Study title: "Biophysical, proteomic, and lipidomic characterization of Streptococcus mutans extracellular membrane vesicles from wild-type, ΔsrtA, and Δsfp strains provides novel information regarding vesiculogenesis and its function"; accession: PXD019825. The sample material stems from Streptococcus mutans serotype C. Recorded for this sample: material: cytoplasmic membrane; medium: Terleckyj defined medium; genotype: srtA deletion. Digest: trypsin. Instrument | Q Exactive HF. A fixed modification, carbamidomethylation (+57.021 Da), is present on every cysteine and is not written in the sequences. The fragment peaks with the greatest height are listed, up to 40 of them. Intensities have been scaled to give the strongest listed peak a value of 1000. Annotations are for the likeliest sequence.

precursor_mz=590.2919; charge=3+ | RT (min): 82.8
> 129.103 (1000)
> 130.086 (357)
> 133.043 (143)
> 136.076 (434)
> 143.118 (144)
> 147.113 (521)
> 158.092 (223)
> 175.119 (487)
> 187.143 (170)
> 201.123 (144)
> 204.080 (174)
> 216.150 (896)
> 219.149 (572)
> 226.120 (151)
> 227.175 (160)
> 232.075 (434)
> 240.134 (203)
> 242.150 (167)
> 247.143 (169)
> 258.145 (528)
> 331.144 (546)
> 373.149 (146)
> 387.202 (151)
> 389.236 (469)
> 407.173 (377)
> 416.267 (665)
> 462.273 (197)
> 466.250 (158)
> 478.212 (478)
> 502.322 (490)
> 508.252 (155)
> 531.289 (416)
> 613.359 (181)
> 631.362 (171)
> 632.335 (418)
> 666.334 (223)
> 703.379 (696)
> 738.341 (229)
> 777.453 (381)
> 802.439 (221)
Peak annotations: 129.103 y1-H2O, 219.149 a2, 331.144 internal-VCA, 258.145 y2-H2O, 147.113 y1, 502.322 y4, 478.212 b4, 389.236 y3, 777.453 y6, 407.173 b3, 130.086 y1-NH3, 613.359 y5-NH3, 247.143 b2, 133.043 imm. C(cam)
Candidate: FVCAVGDENFQILEK, near certain
Elemental formula: C79H121N19O25S; Precursor mass error: +2.1 ppm; Intensity explained: 45%; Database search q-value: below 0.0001; Protein: Fructokinase (scrK, Q07211); Residues: 15-29; Species: Streptococcus mutans; Order not fixed by the main ion series: F1-V2, V5-N9, F10-Q11, L13-E14